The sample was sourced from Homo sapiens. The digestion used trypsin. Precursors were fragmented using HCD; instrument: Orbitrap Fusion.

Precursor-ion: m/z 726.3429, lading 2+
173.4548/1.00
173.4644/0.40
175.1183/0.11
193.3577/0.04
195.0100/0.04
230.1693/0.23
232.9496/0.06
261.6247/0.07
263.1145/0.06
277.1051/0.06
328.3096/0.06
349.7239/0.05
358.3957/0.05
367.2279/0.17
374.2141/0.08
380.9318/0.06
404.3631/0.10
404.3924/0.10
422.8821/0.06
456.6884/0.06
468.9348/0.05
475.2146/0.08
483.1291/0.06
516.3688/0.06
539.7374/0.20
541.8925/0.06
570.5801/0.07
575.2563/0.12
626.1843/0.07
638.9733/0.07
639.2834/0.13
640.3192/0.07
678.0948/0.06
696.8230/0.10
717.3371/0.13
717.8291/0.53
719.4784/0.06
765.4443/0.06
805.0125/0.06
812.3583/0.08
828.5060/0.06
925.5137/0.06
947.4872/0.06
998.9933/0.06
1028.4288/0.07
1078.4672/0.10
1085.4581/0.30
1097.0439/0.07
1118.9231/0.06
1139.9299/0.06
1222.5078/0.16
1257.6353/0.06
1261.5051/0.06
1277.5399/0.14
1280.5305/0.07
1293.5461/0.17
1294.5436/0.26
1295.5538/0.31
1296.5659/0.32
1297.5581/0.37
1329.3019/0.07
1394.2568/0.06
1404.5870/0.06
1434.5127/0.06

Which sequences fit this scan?
1) [TMT6plex]-HGNC[Carbamidomethyl]NHEAQR: almost certain

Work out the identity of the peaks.
m/z 175.1183: y(1)
m/z 230.1693: tag ion
m/z 367.2279: b(1)
m/z 374.2141: y(3)
m/z 475.2146: b(6)²⁺
m/z 539.7374: b(7)²⁺
m/z 575.2563: b(8)²⁺
m/z 639.2834: b(9)²⁺
m/z 640.3192: y(5)
m/z 717.3371: parent-H2O²⁺
m/z 717.8291: parent-NH3²⁺
m/z 812.3583: b(5)
m/z 1028.4288: y(8)
m/z 1078.4672: b(7)
m/z 1085.4581: y(9)

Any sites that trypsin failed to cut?
Zero missed sites.